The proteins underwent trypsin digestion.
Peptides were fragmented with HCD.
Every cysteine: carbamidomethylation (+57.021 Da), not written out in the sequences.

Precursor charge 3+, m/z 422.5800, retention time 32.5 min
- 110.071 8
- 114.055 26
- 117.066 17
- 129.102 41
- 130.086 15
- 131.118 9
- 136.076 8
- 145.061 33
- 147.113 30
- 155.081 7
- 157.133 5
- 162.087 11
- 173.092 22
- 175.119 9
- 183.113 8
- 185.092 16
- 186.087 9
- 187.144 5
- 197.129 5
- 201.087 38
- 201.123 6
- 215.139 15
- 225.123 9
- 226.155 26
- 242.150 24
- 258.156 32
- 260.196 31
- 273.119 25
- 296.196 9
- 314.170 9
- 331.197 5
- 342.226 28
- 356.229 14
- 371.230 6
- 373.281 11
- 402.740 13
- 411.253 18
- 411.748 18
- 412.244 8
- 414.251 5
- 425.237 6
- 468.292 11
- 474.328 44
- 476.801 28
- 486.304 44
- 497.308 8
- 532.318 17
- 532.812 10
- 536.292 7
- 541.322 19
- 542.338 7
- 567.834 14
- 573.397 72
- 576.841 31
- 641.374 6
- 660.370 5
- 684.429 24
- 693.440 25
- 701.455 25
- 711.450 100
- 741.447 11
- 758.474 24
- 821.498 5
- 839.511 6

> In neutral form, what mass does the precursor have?
The calculation (m/z − 1.00728) × 3 returns 1264.718 Da.

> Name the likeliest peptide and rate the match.
[Acetyl]-AAEIQPKPLTR
How sure: very high

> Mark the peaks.
b1 = 114.06, y1 = 175.12, b2 = 185.09, y2-18 = 258.16, AEI internal = 314.17, y6^2+ = 356.23, y7-18^2+ = 411.25, y7-17^2+ = 411.75, y4-18 = 468.29, y8^2+ = 476.80, y4 = 486.30, y9-18^2+ = 532.32, y9-17^2+ = 532.81, y9^2+ = 541.32, y10-18^2+ = 567.83, y10^2+ = 576.84, y6-18 = 693.44, y6 = 711.45, y7-18 = 821.50, y7 = 839.51
Further peaks fit a co-eluting peptide: SGQVTILK (2+), giving b2 = 145.06, y1 = 147.11, y2 = 260.20, b3 = 273.12, y3 = 373.28, y4 = 474.33, y5 = 573.40, y6 = 701.46, y7 = 758.47